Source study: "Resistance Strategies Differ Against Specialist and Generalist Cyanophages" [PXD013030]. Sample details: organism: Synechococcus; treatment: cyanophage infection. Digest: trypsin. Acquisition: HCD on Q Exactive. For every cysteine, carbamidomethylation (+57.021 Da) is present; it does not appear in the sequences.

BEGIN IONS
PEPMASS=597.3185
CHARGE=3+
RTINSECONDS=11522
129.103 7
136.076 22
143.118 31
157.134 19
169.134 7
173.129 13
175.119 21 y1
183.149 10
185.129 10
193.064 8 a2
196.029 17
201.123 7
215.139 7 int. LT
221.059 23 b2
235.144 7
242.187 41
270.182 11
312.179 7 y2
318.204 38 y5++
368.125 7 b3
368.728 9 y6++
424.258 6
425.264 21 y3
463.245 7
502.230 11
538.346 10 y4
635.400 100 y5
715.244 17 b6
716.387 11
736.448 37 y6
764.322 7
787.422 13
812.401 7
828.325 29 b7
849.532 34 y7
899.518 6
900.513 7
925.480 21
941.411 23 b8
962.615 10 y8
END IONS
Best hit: M(diox)GFAM(ox)ELILTPIIHR [90%]
PTMs: dioxidation on M1 and oxidation on M5; Mass error: +3.9 ppm